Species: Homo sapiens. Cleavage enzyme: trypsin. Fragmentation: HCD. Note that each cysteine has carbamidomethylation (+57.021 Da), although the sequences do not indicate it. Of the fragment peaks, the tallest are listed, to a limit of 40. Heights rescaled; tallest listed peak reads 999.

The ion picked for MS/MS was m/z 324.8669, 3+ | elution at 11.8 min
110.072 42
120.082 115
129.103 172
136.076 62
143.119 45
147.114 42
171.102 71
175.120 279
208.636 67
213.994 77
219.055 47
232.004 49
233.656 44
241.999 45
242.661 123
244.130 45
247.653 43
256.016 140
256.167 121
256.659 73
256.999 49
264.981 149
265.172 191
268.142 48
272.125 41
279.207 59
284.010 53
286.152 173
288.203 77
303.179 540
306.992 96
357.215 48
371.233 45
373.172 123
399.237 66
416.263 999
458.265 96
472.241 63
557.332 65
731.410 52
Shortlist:
* IKDTVLQR | 0.80
* [Carbamyl]-SLLSILQR | 0.05
Another sequence also explains some of the peaks.
Identified fragments, assuming the first: 175.120 -> y1, 303.179 -> y2, 416.263 -> y3, 208.636 -> y3 2+, 731.410 -> y6, 357.215 -> b3, 458.265 -> b4, 557.332 -> b5, 286.152 -> y2-NH3, 399.237 -> y3-NH3, 244.130 -> int KD